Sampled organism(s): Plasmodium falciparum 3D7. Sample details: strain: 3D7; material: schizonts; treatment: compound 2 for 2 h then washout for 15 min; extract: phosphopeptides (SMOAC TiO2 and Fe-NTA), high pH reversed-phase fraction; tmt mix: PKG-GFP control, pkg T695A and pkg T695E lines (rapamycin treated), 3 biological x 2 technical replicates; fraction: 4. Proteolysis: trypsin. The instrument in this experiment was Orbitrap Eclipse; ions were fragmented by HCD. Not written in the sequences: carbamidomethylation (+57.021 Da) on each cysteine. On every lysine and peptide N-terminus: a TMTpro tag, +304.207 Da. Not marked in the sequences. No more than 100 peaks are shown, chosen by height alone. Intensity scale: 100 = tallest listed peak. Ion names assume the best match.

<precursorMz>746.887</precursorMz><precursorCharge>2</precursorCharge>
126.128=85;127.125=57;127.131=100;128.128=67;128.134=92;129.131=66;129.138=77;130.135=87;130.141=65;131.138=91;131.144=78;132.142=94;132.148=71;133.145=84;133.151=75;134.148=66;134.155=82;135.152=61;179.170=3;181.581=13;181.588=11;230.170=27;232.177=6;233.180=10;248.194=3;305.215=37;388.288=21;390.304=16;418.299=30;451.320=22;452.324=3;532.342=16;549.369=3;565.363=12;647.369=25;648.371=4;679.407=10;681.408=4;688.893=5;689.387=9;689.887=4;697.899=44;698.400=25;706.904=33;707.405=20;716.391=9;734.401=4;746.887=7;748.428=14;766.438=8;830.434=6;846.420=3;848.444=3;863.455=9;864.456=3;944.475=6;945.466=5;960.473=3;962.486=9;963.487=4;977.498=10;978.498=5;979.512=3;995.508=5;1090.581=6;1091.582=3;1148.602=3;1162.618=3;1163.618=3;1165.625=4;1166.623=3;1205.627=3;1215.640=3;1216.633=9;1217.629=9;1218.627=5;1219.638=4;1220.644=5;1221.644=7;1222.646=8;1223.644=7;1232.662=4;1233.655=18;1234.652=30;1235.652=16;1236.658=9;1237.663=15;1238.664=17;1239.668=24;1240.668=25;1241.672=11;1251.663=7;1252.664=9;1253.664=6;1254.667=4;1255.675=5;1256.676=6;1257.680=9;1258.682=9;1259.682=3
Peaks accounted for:
m/z 126.128: reporter
m/z 127.125: reporter
m/z 127.131: reporter
m/z 128.128: reporter
m/z 128.134: reporter
m/z 129.131: reporter
m/z 129.138: reporter
m/z 130.135: reporter
m/z 130.141: reporter
m/z 131.138: reporter
m/z 131.144: reporter
m/z 132.142: reporter
m/z 132.148: reporter
m/z 133.145: reporter
m/z 133.151: reporter
m/z 134.148: reporter
m/z 134.155: reporter
m/z 135.152: reporter
m/z 305.215: whole tag
m/z 390.304: a1
m/z 418.299: b1
m/z 451.320: y1
m/z 452.324: y1 M+1
m/z 532.342: b2
m/z 565.363: y2
m/z 647.369: b3
m/z 648.371: b3 M+1
m/z 679.407: y3
m/z 697.899: prec-H3PO4 2+
m/z 698.400: prec-H3PO4 2+ M+1
m/z 716.391: b4-H3PO4
m/z 746.887: prec 2+
m/z 830.434: b5-H3PO4
m/z 863.455: y5-H3PO4
m/z 864.456: y5-H3PO4 M+1
m/z 944.475: b6-H3PO4
m/z 977.498: y6-H3PO4
m/z 978.498: y6-H3PO4 M+1
Best match: LNDS[+79.9663]NNK (secure)
PTMs: phosphorylation on S4
Chemical formula: C47[13C]14H104N13[15N]4O23P
Monoisotopic mass: 1491.7580 Da
Intensity explained: 76%
Bond coverage: 6 of 6
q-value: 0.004